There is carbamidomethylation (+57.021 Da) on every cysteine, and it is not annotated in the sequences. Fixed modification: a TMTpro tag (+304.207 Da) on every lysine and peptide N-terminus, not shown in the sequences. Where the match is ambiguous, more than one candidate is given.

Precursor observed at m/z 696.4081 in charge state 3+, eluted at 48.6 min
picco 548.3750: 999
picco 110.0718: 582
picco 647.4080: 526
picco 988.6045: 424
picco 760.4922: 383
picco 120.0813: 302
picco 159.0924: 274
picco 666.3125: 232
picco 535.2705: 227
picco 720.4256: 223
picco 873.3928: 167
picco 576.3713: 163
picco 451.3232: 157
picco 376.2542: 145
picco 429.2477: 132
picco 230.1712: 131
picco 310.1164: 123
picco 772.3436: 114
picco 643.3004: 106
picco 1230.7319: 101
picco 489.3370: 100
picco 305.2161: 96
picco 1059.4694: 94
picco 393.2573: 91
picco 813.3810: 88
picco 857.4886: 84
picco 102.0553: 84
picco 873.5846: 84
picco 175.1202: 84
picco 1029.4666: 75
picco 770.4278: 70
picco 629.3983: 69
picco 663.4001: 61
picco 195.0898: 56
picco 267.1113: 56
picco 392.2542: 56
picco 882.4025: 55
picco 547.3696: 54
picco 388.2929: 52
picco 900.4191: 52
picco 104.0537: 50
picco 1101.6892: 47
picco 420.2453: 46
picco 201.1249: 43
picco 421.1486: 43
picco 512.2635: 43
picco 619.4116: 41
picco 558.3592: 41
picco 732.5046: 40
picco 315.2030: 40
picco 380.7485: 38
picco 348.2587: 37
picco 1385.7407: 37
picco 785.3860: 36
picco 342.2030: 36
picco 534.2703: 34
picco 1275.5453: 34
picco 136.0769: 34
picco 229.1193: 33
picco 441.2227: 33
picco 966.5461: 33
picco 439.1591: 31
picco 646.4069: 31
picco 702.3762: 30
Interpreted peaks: 102.0553 Imm-E, 110.0718 Imm-H, 195.0898 int(HG), 201.1249 int(LS), 229.1193 int(LD), 267.1113 int(EH), 305.2161 whole tag, 310.1164 int(HGD), 342.2030 int(ILD), 348.2587 a1, 376.2542 b1, 420.2453 y5-H2O(2+), 429.2477 y5(2+), 439.1591 int(EHGD), 451.3232 y1, 489.3370 b2, 548.3750 y2, 558.3592 b3-H2O, 576.3713 b3, 619.4116 a4, 629.3983 b4-H2O, 647.4080 b4, 663.4001 y3, 720.4256 y4, 760.4922 b5, 770.4278 b12(2+), 857.4886 y5, 873.5846 b6, 988.6045 b7, 1101.6892 b8, 1230.7319 b9
Suggested sequence: ALSAILDIEHGDPK (0.99)
Formula: C81[13C]14H157N19[15N]4O28
Error: +5.0 ppm
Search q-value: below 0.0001
Stretches of unproven order: none
Probable co-eluting peptide: DDMFSEWTEMAHER, 3+, precursor 696.65. Ions: 175.1202 y1, 441.2227 y3, 512.2635 y4, 535.2705 b2, 643.3004 y5, 666.3125 b3, 772.3436 y6, 813.3810 b4, 873.3928 y7, 900.4191 b5, 1059.4694 y8, 1275.5453 y10

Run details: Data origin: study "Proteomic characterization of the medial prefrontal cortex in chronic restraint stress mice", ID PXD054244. The sample was prepared from Mus musculus. Experimental condition: material: medial prefrontal cortex. Digestion: trypsin. The measurements were made on Orbitrap Fusion Lumos.